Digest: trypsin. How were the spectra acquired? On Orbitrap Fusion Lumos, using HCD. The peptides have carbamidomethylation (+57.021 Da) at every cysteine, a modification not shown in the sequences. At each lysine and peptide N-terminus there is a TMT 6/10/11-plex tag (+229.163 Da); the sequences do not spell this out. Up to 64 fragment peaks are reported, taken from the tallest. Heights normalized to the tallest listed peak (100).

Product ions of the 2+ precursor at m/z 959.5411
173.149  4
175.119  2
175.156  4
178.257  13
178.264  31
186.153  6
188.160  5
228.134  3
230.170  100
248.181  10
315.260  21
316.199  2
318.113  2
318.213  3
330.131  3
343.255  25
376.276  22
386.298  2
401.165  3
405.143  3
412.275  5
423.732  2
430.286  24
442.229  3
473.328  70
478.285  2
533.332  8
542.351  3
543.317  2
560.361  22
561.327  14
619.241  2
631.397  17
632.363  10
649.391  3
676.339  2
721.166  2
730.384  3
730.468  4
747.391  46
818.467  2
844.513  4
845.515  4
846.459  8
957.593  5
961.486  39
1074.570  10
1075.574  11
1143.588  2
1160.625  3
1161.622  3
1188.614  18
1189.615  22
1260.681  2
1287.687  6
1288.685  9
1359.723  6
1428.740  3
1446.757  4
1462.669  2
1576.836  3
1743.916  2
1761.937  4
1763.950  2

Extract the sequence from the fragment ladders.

The 2+ precursor at m/z 959.5411 corresponds to a neutral mass of 1917.068 Da.

y series read C-terminus first; origin at water plus a proton (19.018):
y1 376.276: +357.258 = K(+229.16)
y2 473.328: +97.052 = P
y3 560.361: +87.033 = S
y4 631.397: +71.036 = A
y5 730.468: +99.071 = V
y6 844.513: +114.045 = N
y7 957.593: +113.080 = L/I
Intact peptide (MH+) less the final y ion: 960.48 = a gap (residues unknown)

Here is the b series, read from the N-terminus and starting from a proton (1.007):
b1 343.255: +342.248 = L/I with the terminal +229.16
b2 430.286: +87.031 = S
b3 561.327: +131.041 = M
b4 632.363: +71.036 = A
b5 747.391: +115.028 = D
b6 846.459: +99.068 = V
b7 961.486: +115.027 = D
b8 1074.570: +113.084 = L/I
b9 1188.614: +114.044 = N
b10 1287.687: +99.073 = V

matched_peptide = ISMADVDLNVASPK; calculated_mass = 1917.065 Da. Note that the steps do not separate L from I.

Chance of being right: 99%
Fragment matches: y1 at 376.276; y2 at 473.328; y3 at 560.361; y4 at 631.397; y5 at 730.468; y6 at 844.513; y7 at 957.593; b1 at 343.255; b2 at 430.286; b3 at 561.327; b4 at 632.363; b5 at 747.391; b6 at 846.459; b7 at 961.486; b8 at 1074.570; b9 at 1188.614; b10 at 1287.687; y3-H2O at 542.351; b2-H2O at 412.275; b3-H2O at 543.317; a1 at 315.260; a3 at 533.332; a6 at 818.467; a9 at 1160.625; internal LN at 228.134; internal MAD at 318.113; internal DVD at 330.131; internal ADVD at 401.165; internal SMAD at 405.143; internal VDLN at 442.229; intact tag at 230.170; y6 isotope at 845.515; b8 isotope at 1075.574; a9 isotope at 1161.622; b9 isotope at 1189.615; b10 isotope at 1288.685